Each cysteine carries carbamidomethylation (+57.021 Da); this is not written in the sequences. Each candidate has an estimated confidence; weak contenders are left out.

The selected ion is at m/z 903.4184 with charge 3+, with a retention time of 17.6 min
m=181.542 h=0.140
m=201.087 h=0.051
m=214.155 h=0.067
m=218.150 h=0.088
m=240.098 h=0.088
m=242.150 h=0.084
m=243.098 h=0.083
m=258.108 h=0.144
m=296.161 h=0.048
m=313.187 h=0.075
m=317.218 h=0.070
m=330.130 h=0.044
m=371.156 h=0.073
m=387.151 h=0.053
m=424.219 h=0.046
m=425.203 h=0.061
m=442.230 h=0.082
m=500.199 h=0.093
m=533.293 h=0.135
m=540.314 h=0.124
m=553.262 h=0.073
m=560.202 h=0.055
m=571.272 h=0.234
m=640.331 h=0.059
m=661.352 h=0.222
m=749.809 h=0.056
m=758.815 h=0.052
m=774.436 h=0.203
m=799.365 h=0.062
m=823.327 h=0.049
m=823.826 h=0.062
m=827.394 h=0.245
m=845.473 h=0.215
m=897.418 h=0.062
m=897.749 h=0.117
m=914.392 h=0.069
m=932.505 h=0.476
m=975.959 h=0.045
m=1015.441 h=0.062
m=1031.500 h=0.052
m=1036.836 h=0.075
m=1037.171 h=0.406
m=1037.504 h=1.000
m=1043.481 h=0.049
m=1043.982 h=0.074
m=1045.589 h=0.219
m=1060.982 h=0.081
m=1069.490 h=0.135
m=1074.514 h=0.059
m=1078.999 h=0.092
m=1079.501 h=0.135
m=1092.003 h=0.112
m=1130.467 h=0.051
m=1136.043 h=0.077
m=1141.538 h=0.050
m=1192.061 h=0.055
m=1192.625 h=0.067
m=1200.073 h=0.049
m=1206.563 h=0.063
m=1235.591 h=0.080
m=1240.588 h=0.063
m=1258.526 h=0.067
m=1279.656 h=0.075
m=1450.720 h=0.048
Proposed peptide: QLAEEPMDTDQGNSM[+15.9949]LSAIQSEVAK 0.99
Modified residues: oxidation on M15
Elemental formula: C110H182N30O45S2
Theoretical neutral mass: 2707.2317 Da
Precursor mass error: +0.6 ppm
Explained intensity: 48%
Backbone bonds with an ion: 19 of 24
From protein: Isoform 2 of Ubiquitin carboxyl-terminal hydrolase isozyme L5 (UCHL5, Q9Y5K5-2)
Protein's organism: Homo sapiens
Observed mass: 2707.233 Da
Order not fixed by the main ion series: Q1-L2, P6-M7, G12-N13, S21-E22, A24-K25
Matched peaks:
201.087: int AE
214.155: a_2
218.150: y_2
242.150: b_2
296.161: b_3-NH3
313.187: b_3
317.218: y_3
330.130: int AEE
424.219: b_4-H2O
425.203: b_4-NH3
442.230: b_4
533.293: y_5
553.262: b_5-H2O
560.202: int PMDTD
571.272: b_5
640.331: y_12(2+)
661.352: y_6
774.436: y_7
799.365: b_7
845.473: y_8
897.418: parent-H2O(3+)
897.749: parent-NH3(3+)
914.392: b_8
932.505: y_9
1015.441: b_9
1045.589: y_10
1060.982: y_20-NH3(2+)
1069.490: y_20(2+)
1130.467: b_10
1192.625: y_11
1258.526: b_11
1279.656: y_12
1450.720: y_14

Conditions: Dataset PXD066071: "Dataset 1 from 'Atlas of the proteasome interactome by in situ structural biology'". This sample is of Homo sapiens origin. Recorded for this sample: treatment: in situ SDA crosslinking with UV; fraction: SEC fraction 5. Proteolysis: trypsin. What were the spectra measured on? Orbitrap Eclipse.